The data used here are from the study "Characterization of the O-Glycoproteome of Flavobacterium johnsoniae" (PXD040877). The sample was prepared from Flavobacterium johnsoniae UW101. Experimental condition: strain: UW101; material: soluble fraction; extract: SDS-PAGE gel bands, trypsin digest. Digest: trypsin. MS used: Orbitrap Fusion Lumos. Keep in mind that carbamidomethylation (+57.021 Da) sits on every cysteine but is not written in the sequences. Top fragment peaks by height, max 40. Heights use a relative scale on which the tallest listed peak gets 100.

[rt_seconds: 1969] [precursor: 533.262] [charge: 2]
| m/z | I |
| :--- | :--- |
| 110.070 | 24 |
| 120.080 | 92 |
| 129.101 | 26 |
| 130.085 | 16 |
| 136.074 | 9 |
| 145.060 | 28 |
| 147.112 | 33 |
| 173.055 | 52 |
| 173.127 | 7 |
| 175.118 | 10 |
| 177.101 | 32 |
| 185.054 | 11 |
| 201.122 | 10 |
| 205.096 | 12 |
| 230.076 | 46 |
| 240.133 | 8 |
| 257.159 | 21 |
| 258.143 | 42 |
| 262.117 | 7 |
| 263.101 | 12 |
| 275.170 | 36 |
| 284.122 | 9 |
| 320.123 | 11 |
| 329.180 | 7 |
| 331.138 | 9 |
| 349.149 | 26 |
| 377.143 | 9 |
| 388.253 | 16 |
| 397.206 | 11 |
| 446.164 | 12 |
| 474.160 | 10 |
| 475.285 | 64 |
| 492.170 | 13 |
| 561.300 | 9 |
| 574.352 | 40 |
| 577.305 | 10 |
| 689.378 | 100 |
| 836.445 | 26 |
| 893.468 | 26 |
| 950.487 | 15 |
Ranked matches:
1. N(deam)GGFDVSIQK (99%)
Formula: C46H72N12O17
Intensity explained: 87%
Bond coverage: 9 of 9
Protein match: Uncharacterized protein (Fjoh_4281, A5FBY0)
Residues: 142-151
Observed mass: 1064.509 Da
Matched peaks: 120.080 = F immonium, 129.101 = y1-H2O, 130.085 = y1-NH3, 145.060 = a2, 147.112 = y1, 173.055 = b2, 173.127 = int SI-CO, 177.101 = int GF-CO, 201.122 = int SI, 205.096 = int GF, 230.076 = b3, 257.159 = y2-H2O, 258.143 = y2-NH3, 262.117 = int GGF, 263.101 = int FD, 275.170 = y2, 320.123 = int GFD, 329.180 = int SIQ, 349.149 = a4, 377.143 = b4, 388.253 = y3, 474.160 = b5-H2O, 475.285 = y4, 492.170 = b5, 574.352 = y5, 689.378 = y6, 836.445 = y7, 893.468 = y8, 950.487 = y9